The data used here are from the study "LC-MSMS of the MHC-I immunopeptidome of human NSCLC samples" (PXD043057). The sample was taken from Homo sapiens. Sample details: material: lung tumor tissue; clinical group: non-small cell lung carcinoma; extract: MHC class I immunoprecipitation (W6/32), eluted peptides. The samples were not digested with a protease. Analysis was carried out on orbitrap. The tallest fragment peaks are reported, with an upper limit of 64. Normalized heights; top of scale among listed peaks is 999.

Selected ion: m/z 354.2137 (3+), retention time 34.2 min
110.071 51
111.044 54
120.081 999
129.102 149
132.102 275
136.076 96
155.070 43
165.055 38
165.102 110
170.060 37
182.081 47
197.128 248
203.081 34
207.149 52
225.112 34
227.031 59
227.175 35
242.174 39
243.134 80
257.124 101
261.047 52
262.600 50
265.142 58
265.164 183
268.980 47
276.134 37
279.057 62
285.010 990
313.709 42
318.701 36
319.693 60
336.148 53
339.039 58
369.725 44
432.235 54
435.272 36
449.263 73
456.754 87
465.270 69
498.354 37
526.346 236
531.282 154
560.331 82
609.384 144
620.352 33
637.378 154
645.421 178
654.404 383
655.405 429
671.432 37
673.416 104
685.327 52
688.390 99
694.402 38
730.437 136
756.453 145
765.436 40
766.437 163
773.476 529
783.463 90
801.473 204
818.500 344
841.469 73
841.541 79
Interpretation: FQRKLGAQL
Conf.: very high
Alternatives: nothing close
Mods: none | Calculated monoisotopic mass: 1059.6189 Da | Explained intensity: 43% | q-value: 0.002 | Protein match: Guanylate-binding protein 2 (GBP2, P32456) | Protein's organism: Homo sapiens | Neutral mass: 1059.619 Da
Annotated peaks: 132.102 y1; 276.134 b2; 432.235 b3; 560.331 b4; 673.416 b5; 730.437 b6; 801.473 b7; 465.270 b8 2+; 243.134 y2-NH3; 655.405 b5-H2O; 783.463 b7-H2O; 456.754 b8-NH3 2+; 645.421 a5; 773.476 a7; 257.124 int(GAQ); 526.346 int(QRKL); 120.081 imm(F)